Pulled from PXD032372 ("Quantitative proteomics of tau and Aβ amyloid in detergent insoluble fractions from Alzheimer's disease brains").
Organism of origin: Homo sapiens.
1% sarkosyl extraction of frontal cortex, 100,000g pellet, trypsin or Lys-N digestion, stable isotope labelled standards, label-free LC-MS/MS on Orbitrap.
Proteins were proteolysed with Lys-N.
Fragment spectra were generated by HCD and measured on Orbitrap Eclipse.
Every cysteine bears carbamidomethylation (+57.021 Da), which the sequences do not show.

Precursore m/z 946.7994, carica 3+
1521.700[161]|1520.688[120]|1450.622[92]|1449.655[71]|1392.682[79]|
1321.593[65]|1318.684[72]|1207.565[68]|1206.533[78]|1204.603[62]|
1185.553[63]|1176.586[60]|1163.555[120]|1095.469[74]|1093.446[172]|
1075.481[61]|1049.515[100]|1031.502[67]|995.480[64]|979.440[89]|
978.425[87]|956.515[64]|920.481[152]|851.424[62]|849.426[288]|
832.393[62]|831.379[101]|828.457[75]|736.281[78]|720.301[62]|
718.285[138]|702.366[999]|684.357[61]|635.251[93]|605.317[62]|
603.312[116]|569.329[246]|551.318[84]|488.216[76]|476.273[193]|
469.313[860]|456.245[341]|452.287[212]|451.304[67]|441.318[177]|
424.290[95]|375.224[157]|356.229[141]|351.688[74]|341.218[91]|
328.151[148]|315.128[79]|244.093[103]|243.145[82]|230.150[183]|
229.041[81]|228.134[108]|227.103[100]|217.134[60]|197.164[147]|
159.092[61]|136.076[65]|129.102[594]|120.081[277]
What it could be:
#1 KNLIPFDQM[+15.9949]TIEDLNEAFPETKLD with an M+1 precursor (prob. 0.50)
#2 KNLIPFDQM[+15.9949]TIEDLN[+0.9840]EAFPETKLD (prob. 0.30)
#3 another sequence or form (prob. 0.20)
Annotated peaks for the leading candidate:
1521.700[161] (y13 iso1)|1520.688[120] (y13)|1450.622[92] (unassigned)|1449.655[71] (unassigned)|1392.682[79] (unassigned)|
1321.593[65] (unassigned)|1318.684[72] (unassigned)|1207.565[68] (unassigned)|1206.533[78] (unassigned)|1204.603[62] (b10)|
1185.553[63] (unassigned)|1176.586[60] (unassigned)|1163.555[120] (y10)|1095.469[74] (unassigned)|1093.446[172] (unassigned)|
1075.481[61] (unassigned)|1049.515[100] (y9)|1031.502[67] (y9-H2O)|995.480[64] (unassigned)|979.440[89] (unassigned)|
978.425[87] (unassigned)|956.515[64] (b8)|920.481[152] (y8)|851.424[62] (unassigned)|849.426[288] (y7)|
832.393[62] (unassigned)|831.379[101] (unassigned)|828.457[75] (b7)|736.281[78] (unassigned)|720.301[62] (unassigned)|
718.285[138] (unassigned)|702.366[999] (y6)|684.357[61] (y6-H2O)|635.251[93] (int(PFDQM[+15.9949]))|605.317[62] (y5)|
603.312[116] (unassigned)|569.329[246] (int(PETKL))|551.318[84] (unassigned)|488.216[76] (int(PFDQ))|476.273[193] (y4)|
469.313[860] (b4)|456.245[341] (int(PETK))|452.287[212] (b4-NH3)|451.304[67] (b4-H2O)|441.318[177] (a4)|
424.290[95] (unassigned)|375.224[157] (y3)|356.229[141] (b3)|351.688[74] (y6++)|341.218[91] (int(NLI))|
328.151[148] (int(PET))|315.128[79] (int(NEA))|244.093[103] (int(DQ))|243.145[82] (b2)|230.150[183] (int(TK))|
229.041[81] (unassigned)|228.134[108] (int(NL))|227.103[100] (int(PE))|217.134[60] (unassigned)|197.164[147] (unassigned)|
159.092[61] (unassigned)|136.076[65] (unassigned)|129.102[594] (unassigned)|120.081[277] (imm(F))